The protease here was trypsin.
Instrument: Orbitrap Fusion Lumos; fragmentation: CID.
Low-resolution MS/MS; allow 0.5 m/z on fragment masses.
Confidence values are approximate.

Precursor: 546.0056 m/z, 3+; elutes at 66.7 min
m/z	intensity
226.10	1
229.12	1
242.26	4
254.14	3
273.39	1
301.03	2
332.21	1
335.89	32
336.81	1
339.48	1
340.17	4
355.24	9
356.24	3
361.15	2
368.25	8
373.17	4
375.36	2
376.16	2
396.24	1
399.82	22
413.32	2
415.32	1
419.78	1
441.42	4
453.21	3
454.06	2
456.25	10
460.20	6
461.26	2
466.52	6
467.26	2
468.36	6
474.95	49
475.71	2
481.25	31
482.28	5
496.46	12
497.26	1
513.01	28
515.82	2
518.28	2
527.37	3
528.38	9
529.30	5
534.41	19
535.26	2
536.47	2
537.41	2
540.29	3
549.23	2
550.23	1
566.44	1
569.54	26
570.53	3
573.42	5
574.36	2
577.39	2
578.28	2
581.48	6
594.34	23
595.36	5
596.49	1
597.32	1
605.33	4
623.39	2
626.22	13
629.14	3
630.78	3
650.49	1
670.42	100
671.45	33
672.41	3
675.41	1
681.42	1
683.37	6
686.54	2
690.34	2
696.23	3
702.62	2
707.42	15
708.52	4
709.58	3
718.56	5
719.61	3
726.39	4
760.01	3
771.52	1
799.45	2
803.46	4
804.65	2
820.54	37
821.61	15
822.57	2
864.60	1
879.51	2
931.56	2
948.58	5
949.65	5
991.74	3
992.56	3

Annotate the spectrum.
| m/z | ion |
|---|---|
| 254.14 | b_3-H2O |
| 335.89 | y_5++ |
| 399.82 | y_6++ |
| 456.25 | y_7++ |
| 460.20 | y_3 |
| 461.26 | y_3 13C |
| 474.95 | b_9-H2O++ |
| 481.25 | b_5-H2O |
| 513.01 | y_8++ |
| 569.54 | y_9++ |
| 573.42 | y_4 |
| 574.36 | y_4 13C |
| 594.34 | b_6-H2O |
| 626.22 | y_10++ |
| 670.42 | y_5 |
| 671.45 | y_5 13C |
| 707.42 | b_7-H2O |
| 708.52 | b_7-H2O 13C |
| 718.56 | y_12++ |
| 820.54 | b_8-H2O |
| 821.61 | b_8-H2O 13C |

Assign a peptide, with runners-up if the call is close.
  EAANLLLLKPLVWR [confident]

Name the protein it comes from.
Acyltransferase (H641_02738, U1FDD0), residues 22 to 35.

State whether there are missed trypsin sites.
No site was missed.

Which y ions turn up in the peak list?
y3, y4, y5, y6, y7, y8, y9, y10 and y12.